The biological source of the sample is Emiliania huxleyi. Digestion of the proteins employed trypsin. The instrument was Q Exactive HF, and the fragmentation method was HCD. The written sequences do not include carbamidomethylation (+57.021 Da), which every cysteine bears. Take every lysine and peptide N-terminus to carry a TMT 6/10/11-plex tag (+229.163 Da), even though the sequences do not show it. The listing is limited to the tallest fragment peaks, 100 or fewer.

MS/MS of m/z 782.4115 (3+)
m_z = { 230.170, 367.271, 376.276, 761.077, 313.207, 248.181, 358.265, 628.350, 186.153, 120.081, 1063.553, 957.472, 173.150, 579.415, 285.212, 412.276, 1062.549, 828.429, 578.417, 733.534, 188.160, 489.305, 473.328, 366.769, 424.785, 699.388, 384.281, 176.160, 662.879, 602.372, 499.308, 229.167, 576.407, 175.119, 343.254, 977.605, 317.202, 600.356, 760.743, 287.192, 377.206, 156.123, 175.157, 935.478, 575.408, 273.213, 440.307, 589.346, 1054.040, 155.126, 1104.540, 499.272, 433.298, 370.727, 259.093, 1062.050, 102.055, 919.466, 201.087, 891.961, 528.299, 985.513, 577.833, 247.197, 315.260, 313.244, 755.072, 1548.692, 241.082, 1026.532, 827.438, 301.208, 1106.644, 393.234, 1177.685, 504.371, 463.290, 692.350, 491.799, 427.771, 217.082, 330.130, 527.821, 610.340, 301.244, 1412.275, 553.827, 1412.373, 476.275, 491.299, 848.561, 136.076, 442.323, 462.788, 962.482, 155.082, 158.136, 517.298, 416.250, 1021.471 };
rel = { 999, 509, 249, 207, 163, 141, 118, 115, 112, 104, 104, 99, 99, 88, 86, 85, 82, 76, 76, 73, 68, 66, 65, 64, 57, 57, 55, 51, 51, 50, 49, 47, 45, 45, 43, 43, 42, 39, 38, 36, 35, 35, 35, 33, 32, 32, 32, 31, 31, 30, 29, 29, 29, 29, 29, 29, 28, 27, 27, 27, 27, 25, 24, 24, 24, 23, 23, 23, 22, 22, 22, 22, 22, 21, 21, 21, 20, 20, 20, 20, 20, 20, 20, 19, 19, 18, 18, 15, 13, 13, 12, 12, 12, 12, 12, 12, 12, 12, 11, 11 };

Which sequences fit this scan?
M(ox)VSEAEEFAEEDKK [99%]

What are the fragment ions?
[(102.055, "immonium E"), (120.081, "immonium F"), (230.170, "intact tag"), (330.130, "int(EAE)"), (358.265, "y1-H2O+"), (367.271, "y2++"), (376.276, "y1+"), (377.206, "b1+"), (412.276, "b2-CH4SO+"), (424.785, "y3++"), (476.275, "b2+"), (489.305, "y4++"), (499.308, "b3-CH4SO+"), (553.827, "y5++"), (589.346, "y6++"), (628.350, "b4-CH4SO+"), (662.879, "y7++"), (692.350, "b4+"), (699.388, "b5-CH4SO+"), (733.534, "y2+"), (761.077, "precursor-CH4SO+++"), (827.438, "y10++"), (828.429, "b6-CH4SO+"), (848.561, "y3+"), (891.961, "y11++"), (935.478, "y12++"), (957.472, "b7-CH4SO+"), (977.605, "y4+"), (1021.471, "b7+"), (1104.540, "b8-CH4SO+"), (1106.644, "y5+"), (1177.685, "y6+"), (1548.692, "b12-CH4SO+")]

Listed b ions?
b1, b2, b4 and b7.

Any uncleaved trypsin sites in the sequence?
The number of missed sites is 1: after K13.

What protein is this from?
Heat shock protein 70 (EMIHUDRAFT_442092, R1F8P6), residues 537 to 550.

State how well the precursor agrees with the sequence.
Calculated m/z 782.4098 implies an error of +2.1 ppm.